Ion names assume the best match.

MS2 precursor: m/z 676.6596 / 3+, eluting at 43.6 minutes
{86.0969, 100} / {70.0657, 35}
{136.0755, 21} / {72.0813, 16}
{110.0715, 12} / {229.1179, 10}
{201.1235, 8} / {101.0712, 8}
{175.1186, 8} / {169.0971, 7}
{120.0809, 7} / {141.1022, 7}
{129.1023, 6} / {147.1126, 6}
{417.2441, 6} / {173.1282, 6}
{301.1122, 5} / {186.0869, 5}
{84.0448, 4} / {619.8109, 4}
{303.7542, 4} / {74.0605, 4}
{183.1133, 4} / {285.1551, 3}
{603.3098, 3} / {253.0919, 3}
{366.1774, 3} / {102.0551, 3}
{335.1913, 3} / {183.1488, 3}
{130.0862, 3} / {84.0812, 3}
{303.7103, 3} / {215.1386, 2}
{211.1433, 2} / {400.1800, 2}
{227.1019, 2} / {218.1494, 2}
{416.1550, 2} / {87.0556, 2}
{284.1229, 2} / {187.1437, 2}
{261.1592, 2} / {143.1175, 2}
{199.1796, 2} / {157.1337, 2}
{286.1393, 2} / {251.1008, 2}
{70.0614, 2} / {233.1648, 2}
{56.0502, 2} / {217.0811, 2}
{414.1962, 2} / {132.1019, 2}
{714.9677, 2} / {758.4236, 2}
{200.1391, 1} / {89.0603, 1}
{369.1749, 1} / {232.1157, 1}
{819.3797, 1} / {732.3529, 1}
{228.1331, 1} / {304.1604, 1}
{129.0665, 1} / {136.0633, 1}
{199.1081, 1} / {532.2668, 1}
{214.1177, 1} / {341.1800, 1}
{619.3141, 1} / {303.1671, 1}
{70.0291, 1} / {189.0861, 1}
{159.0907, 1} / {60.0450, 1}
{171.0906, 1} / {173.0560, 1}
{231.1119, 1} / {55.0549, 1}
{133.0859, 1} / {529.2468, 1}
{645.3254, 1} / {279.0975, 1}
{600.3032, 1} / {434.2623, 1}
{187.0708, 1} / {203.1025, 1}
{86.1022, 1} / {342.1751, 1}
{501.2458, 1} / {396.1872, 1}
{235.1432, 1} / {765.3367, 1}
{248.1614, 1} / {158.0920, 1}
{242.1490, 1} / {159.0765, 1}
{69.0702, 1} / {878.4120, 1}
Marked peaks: 175.1186 = y_1 +R | 304.1604 = y_2 +E | 417.2441 = y_3 +L | 532.2668 = y_4 +D | 603.3098 = y_5 +A | 732.3529 = y_6 +E | 819.3797 = y_7 +S | 229.1179 = b_2 +LD | 286.1393 = b_3 +G | 414.1962 = b_4 +Q | 158.0920 = y_1-NH3 | 396.1872 = b_4-H2O | 201.1235 = a_2 | 141.1022 = internal PA-CO | 159.0765 = internal AS | 169.0971 = internal PA | 173.0560 = internal DG | 186.0869 = internal GQ | 187.0708 = internal AD | 189.0861 = internal SE-CO | 200.1391 = internal QV-CO | 217.0811 = internal SE | 228.1331 = internal QV | 253.0919 = internal DH | 285.1551 = internal GQV | 301.1122 = internal DGQ | 366.1774 = internal IDH | 400.1800 = internal DGQV | 416.1550 = internal DHY | 60.0450 = S immonium | 70.0657 = P immonium | 72.0813 = V immonium | 84.0448 = E-H2O immonium | 86.0969 = L/I immonium | 101.0712 = Q immonium | 102.0551 = E immonium | 110.0715 = H immonium | 136.0755 = Y immonium
Candidate: LDGQVIDHYPASEADLER (0.99)
Calculated mass: 2026.9596 Da
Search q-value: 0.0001
Neutral mass: 2026.957 Da
Residues the ladder does not order: L1-D2, V5-A11

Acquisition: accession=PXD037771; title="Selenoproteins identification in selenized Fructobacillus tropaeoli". The sample under study is from Fructobacillus tropaeoli. The sample: strain: CRL 2034; material: cell-free extract; medium: MRSf; time: 24 h growth; extract: size-exclusion chromatography selenium peak fraction, trypsin digest. The peptides come from proteins digested with trypsin. Precursors were fragmented using HCD; instrument: Q Exactive HF.